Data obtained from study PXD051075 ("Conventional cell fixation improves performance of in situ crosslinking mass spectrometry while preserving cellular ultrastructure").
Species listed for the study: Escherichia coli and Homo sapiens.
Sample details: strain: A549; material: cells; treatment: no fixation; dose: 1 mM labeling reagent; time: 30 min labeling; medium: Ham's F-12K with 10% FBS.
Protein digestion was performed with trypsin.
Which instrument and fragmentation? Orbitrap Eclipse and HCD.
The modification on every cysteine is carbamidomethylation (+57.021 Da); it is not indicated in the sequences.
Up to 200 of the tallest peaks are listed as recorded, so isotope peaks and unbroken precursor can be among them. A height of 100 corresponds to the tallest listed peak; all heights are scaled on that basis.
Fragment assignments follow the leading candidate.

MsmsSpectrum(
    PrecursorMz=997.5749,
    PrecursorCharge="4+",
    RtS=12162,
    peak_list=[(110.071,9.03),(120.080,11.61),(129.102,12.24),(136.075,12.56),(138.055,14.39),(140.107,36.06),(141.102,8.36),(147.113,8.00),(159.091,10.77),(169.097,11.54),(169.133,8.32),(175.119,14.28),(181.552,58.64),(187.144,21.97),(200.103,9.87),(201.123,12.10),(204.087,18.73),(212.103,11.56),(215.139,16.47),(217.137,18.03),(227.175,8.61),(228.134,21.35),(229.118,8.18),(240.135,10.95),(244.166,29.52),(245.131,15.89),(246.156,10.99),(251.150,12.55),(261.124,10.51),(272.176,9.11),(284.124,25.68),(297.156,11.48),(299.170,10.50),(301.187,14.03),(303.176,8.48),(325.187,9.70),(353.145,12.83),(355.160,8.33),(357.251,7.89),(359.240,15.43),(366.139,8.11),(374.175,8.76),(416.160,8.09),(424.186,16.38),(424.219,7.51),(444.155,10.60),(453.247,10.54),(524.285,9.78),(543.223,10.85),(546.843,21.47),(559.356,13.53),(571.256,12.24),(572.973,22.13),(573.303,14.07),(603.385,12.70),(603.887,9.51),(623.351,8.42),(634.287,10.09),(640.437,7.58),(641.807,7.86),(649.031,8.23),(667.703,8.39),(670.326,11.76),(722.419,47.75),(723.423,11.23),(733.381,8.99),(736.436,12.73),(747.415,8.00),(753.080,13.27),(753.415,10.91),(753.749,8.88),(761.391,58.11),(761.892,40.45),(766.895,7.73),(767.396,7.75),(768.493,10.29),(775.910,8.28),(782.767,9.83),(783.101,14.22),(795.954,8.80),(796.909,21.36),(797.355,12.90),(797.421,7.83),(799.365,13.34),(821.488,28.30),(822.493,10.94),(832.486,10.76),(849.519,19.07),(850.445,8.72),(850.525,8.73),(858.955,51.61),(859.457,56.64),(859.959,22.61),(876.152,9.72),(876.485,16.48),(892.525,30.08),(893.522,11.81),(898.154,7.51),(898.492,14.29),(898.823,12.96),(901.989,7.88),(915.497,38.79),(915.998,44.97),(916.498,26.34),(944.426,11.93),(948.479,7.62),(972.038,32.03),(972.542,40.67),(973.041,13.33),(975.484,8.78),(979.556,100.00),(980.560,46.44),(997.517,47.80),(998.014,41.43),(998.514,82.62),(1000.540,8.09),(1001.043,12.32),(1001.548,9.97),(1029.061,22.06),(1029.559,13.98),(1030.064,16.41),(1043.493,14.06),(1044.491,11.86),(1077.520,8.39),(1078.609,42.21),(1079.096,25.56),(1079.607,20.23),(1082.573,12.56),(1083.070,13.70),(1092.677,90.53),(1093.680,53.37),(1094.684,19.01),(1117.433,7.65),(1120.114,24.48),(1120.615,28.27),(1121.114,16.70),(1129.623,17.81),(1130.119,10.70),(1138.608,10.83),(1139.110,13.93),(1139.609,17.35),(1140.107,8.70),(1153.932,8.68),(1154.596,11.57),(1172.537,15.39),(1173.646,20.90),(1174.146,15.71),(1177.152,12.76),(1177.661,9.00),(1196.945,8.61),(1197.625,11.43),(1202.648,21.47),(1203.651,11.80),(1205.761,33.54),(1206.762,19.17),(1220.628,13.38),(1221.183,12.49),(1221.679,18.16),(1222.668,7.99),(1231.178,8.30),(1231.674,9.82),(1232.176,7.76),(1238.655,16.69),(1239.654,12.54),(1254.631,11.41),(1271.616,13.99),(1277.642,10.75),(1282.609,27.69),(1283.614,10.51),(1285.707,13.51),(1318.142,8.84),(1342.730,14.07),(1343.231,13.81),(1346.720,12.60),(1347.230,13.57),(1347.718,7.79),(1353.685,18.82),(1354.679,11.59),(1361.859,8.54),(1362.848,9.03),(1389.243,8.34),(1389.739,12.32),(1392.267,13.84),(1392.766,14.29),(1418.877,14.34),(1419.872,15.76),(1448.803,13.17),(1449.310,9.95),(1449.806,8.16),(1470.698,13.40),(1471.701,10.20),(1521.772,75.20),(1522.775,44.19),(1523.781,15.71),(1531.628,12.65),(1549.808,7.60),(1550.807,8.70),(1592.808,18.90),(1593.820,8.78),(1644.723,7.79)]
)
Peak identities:
y1: 147.113
y2: 244.166
y3: 357.251
y6: 640.437
y7: 768.493
y10: 1092.677
y10++: 546.843
y11: 1205.761
y11++: 603.385
y13: 1361.859
y14: 1418.877
b2: 251.150
b9++: 524.285
b13++: 766.895
b14++: 858.955
b14+++: 572.973
b15++: 915.497
b16++: 972.038
b18++: 1029.061
b20+++: 753.080
b22++: 1221.183
b24+++: 876.152
y1-H2O: 129.102
b14-NH3++: 850.445
b20-H2O++: 1120.114
b21-NH3++: 1177.152
internal LGG: 228.134
internal QAV: 299.170
internal LPN: 325.187
internal PNIQ: 453.247
internal PNIQAV: 623.351
imm(H): 110.071
b14+++ 13C: 573.303
y11++ 13C: 603.887
b20+++ 13C: 753.415
b20+++ 13C2: 753.749
b13++ 13C: 767.396
b14++ 13C: 859.457
b14++ 13C2: 859.959
b24+++ 13C: 876.485
b15++ 13C: 915.998
b15++ 13C2: 916.498
b16++ 13C: 972.542
b16++ 13C2: 973.041
b18++ 13C: 1029.559
b18++ 13C2: 1030.064
y10 13C: 1093.680
y10 13C2: 1094.684
b20-H2O++ 13C: 1120.615
b20-H2O++ 13C2: 1121.114
b21-NH3++ 13C: 1177.661
y11 13C: 1206.762
b22++ 13C: 1221.679
y14 13C: 1419.872
Proposed peptide: HLQLAVRNDEELNK[Propionyl]LLGGVTIAQGGVLPNIQAVLLPK 0.40
Precursor neutral mass: 3986.270 Da